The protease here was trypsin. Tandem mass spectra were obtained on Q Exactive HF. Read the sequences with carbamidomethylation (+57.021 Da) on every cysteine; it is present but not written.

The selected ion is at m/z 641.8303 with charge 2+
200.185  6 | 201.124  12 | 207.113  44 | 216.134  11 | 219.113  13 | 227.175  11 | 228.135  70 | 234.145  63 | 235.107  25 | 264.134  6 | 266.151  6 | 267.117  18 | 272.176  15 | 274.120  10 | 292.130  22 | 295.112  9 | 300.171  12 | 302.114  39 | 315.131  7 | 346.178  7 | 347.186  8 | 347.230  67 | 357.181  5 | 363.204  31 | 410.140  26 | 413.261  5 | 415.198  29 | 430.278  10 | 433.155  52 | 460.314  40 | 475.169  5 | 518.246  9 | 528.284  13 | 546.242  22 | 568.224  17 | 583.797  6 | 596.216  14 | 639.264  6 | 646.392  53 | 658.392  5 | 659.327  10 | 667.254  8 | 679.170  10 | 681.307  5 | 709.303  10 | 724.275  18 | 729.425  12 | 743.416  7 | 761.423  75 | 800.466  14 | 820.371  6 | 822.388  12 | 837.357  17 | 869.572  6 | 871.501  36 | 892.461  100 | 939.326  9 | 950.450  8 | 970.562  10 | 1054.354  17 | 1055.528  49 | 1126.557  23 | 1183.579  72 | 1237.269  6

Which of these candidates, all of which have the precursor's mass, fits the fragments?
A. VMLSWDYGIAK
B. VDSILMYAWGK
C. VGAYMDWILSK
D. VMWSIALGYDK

Answer: C, VGAYMDWILSK. Count of matched b and y ions: 1 for A, 1 for B, 10 for C and 1 for D.

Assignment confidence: 99%
Annotation:
ion	m/z
y2	234.15
y3	347.23
y4	460.31
y5	646.39
y6	761.42
y7	892.46
y8	1055.53
y9	1126.56
y10	1183.58
b3	228.14
y2-H2O	216.13
y6-H2O	743.42
internal LS	201.12
internal AY-CO	207.11
internal IL	227.18
internal AY	235.11
internal YM-CO	267.12
internal WI-CO	272.18
internal DW-CO	274.12
internal GAY	292.13
internal YM	295.11
internal WI	300.17
internal DW	302.11
internal YMD	410.14
internal DWI	415.20
internal MDW	433.16
internal DWIL	528.28
internal MDWI	546.24
internal YMDW	596.22